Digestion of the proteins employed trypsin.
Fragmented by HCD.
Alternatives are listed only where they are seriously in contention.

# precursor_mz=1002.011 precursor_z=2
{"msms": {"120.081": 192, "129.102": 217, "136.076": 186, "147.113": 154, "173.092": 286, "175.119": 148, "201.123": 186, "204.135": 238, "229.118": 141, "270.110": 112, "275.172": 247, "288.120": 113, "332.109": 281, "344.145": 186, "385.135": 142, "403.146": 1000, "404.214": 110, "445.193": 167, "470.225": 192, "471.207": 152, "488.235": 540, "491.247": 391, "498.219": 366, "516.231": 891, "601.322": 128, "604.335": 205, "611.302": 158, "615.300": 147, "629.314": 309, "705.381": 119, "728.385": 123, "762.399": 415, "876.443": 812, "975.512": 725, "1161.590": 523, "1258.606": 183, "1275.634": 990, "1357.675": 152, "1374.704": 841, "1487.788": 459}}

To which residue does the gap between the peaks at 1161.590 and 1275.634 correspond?
The gap equals 114.044 and corresponds to asparagine (N), which has a residue mass of 114.043.

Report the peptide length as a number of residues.
A total of 19 residues.

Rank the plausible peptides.
ATDDIIVNWVNGTLSEAGK 99%

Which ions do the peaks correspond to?
129.102,y1-H2O
147.113,y1
173.092,b2
201.123,internal LS
204.135,y2
229.118,internal DI
270.110,b3-H2O
275.172,y3
288.120,b3
332.109,internal TDD
344.145,internal DDI
385.135,b4-H2O
403.146,b4
404.214,y4
445.193,internal TDDI
488.235,a5
491.247,y5
498.219,b5-H2O
516.231,b5
601.322,a6
604.335,y6
611.302,b6-H2O
629.314,b6
705.381,y7
728.385,b7
762.399,y8
876.443,y9
975.512,y10
1161.590,y11
1258.606,y12-NH3
1275.634,y12
1357.675,y13-NH3
1374.704,y13
1487.788,y14

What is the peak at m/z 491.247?
The ion y5 gives the peak at m/z 491.247; it corresponds to the last 5 residues (SEAGK), charge 1+.

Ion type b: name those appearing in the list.
b2, b3, b4, b5, b6 and b7.

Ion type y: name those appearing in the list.
y1, y2, y3, y4, y5, y6, y7, y8, y9, y10, y11, y12, y13 and y14.